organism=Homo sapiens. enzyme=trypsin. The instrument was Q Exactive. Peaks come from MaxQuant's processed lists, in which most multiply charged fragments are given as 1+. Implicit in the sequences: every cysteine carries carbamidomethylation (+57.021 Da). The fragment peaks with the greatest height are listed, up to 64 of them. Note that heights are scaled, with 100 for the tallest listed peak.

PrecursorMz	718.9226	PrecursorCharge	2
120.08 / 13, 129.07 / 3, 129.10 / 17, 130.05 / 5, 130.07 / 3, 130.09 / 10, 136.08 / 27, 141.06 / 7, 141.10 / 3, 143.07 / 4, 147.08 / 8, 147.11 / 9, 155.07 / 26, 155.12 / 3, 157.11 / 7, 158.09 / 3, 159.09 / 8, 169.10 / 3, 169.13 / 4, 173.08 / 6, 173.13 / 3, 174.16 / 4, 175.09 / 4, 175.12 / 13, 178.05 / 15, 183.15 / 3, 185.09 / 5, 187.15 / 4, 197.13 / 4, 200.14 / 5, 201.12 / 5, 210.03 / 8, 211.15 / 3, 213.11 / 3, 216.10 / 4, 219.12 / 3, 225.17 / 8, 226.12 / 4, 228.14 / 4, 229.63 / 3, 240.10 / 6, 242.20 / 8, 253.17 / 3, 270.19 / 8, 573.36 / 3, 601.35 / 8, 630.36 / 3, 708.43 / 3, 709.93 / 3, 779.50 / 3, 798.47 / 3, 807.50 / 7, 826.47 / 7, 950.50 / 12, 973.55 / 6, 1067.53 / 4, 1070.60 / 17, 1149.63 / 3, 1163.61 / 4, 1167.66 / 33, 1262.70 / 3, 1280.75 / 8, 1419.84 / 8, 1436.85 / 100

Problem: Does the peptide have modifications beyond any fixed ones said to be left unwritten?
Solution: No modification to report.

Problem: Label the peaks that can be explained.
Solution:
mz,ion
120.08,immonium F
157.11,y_1-H2O
158.09,y_1-NH3
175.12,y_1
242.20,a_2
253.17,b_2-NH3
270.19,b_2
630.36,y_6
708.43,b_6
709.93,parent-H2O++
779.50,a_7
807.50,b_7
973.55,y_9
1070.60,y_10
1149.63,y_11-H2O
1167.66,y_11
1280.75,y_12
1436.85,parent

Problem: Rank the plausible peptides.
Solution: RLPPPFVPTLSGR, probability 99%